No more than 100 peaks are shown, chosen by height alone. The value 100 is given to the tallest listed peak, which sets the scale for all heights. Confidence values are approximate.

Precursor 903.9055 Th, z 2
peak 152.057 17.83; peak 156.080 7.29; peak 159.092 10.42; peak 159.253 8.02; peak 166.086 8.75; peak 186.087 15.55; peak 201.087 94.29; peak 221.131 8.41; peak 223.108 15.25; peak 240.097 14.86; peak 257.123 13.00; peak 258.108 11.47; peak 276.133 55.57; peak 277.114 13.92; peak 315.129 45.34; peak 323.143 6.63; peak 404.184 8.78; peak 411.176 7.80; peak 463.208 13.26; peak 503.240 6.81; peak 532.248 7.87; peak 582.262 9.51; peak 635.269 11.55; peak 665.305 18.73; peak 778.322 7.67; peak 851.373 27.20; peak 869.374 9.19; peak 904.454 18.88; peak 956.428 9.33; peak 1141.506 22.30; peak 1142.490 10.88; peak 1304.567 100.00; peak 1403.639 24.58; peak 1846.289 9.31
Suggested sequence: NAHSATTWSGQYVGGAEA
Reliability: probable, 90%
Mods: none | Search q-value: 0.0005 | Precursor neutral mass: 1805.796 Da | Cleavage: one end was not made by the enzyme | Residues whose order the peaks leave open: N1-A2, S4-T6, T7-W8, G10-Q11, G14-A18
Explained peaks: immonium W 159.092, b2 186.087, y2-H2O 201.087, internal GAE-H2O 240.097, internal GAE 258.108, internal GGAE 315.129, b3 323.143, y5 404.184, b5-H2O 463.208, y6 503.240, b6 582.262, b7-H2O 665.305, y9 851.373, b8 869.374, b9 956.428, b11 1141.506, b12 1304.567, b13 1403.639

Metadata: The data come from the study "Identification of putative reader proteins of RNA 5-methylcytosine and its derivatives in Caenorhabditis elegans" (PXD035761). Source species: Caenorhabditis elegans. Recorded for this sample: material: whole worm lysate, RNA bait pulldown; time: gravid adult; medium: NGM plates with E. coli HB101. enzyme=trypsin. The mass spectrometer used for acquisition was Q Exactive. Processing: isotope clusters collapsed and converted to charge 1; other peaks left as measured.